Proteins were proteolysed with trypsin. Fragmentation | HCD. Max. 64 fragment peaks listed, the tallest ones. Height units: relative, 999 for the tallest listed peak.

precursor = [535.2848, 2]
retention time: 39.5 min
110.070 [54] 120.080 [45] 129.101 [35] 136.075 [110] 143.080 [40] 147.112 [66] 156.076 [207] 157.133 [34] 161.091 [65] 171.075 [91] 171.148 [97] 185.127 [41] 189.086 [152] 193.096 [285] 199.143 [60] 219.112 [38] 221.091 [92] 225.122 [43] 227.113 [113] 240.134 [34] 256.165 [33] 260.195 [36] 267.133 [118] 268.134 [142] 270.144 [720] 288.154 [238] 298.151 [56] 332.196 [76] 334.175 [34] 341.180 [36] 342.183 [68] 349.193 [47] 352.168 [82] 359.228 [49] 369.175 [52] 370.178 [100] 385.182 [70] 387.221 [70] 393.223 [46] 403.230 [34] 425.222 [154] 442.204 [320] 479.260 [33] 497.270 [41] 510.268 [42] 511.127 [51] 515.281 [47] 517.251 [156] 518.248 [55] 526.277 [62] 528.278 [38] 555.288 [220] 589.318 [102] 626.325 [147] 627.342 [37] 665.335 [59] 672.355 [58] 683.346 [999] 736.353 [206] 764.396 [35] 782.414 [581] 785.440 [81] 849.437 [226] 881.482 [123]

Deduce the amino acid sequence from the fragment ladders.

Given a precursor m/z of 535.2848 and a charge of 2+, the neutral mass equals 1068.555 Da.

y series, C-terminal end first, starting from the mass of water plus a proton (19.018):
y1 156.076: +137.058 = H
y2 227.113: +71.037 = A
y3 298.151: +71.038 = A
y4 385.182: +87.031 = S
y5 442.204: +57.022 = G
y6 555.288: +113.084 = L/I
y7 626.325: +71.037 = A
y8 683.346: +57.021 = G
y9 782.414: +99.068 = V
y10 881.482: +99.068 = V
Whole peptide (MH+) minus the last y ion: 188.08 = a gap that fits G + M, or S + T (order open)

In the b series, reading runs from the N-terminus and begins at a proton (1.007):
b2 189.086: +188.079 = a gap that fits G + M, or S + T (order open)
b3 288.154: +99.068 = V
b4 387.221: +99.067 = V
b(n) 515.281: +128.060 = a gap that fits Q, or A + G (order open)

Reading, N- to C-terminus: [gap 188.079]VVGALGSAAH (unresolved stretches are given as masses). Read L as L or I.

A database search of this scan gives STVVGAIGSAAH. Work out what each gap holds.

188.079: ST, 188.080 by calculation
Its calculated mass is 1068.556 Da, and the precursor gives 1068.555.

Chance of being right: 0.99
Interpreted peaks:
y8 683.346
b3-H2O 270.144
y9 782.414
y5 442.204
b3 288.154
y6 555.288
y1 156.076
b2 189.086
y7 626.325
y10 881.482
y2 227.113
VV-CO internal 171.148
b2-H2O 171.075
b4 387.221
y4 385.182
a2 161.091
p-H2O 2+ 526.277
VV internal 199.143
y8-H2O 665.335
y3 298.151
imm(H) 110.070
a4 359.228
b6 515.281
AI internal 185.127
b6-H2O 497.270
AA internal 143.080
y9-H2O 764.396
AI-CO internal 157.133
VVG internal 256.165